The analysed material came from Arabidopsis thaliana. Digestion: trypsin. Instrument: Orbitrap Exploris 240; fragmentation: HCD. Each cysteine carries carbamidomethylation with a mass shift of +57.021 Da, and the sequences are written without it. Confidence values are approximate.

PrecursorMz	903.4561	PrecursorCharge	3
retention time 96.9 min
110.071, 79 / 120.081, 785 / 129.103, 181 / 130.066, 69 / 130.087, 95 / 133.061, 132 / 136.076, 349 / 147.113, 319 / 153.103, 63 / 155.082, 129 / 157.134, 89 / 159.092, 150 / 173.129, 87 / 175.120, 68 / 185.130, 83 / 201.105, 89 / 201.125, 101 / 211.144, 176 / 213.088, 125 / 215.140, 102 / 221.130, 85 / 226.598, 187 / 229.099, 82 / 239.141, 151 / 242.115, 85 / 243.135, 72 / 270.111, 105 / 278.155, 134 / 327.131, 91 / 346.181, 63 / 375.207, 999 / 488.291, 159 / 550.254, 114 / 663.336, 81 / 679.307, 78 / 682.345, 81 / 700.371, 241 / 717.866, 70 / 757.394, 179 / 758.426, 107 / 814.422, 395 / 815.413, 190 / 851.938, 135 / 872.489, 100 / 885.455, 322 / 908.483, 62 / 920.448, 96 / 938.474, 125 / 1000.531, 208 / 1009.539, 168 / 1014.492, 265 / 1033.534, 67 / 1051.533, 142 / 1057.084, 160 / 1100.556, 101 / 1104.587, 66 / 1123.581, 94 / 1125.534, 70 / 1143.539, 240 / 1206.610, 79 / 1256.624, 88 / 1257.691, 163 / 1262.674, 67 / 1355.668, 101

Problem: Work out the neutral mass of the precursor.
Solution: By the relation M = (m/z − 1.00728) × 3, M is 2707.346 Da.

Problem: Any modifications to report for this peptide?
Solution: None to report.

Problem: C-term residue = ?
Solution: Residue: lysine (K).

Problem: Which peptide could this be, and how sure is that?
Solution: ISYADLFQLASATAIEEAGGPDIPMK (prob. 0.99)

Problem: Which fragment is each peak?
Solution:
y1+ 147.113
y2+ 278.155
y3+ 375.207
y4+ 488.291
y6+ 700.371
y7+ 757.394
y8+ 814.422
y9+ 885.455
y10+ 1014.492
y11+ 1143.539
y12+ 1256.624
b2+ 201.125
b5+ 550.254
b6+ 663.336
b8+ 938.474
y1-H2O+ 129.103
y1-NH3+ 130.087
y11-H2O+ 1125.534
b3-H2O+ 346.181
b8-H2O+ 920.448
b9-H2O+ 1033.534
b10-H2O+ 1104.587
a2+ 173.129
GP internal 155.082
LA-CO internal 157.134
LA internal 185.130
IP internal 211.144
PD internal 213.088
IE-CO internal 215.140
IE internal 243.135
GPD internal 270.111
GGPD internal 327.131
immonium F 120.081
immonium Y 136.076

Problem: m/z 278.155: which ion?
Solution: At m/z 278.155: y2+, corresponding to the last 2 residues (MK), charge 1+.

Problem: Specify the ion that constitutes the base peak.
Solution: The ion y3+ accounts for m/z 375.207: the last 3 residues (PMK), charge 1+.

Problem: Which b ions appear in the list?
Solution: b2, b5, b6 and b8.

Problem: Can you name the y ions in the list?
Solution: y1, y2, y3, y4, y6, y7, y8, y9, y10, y11 and y12.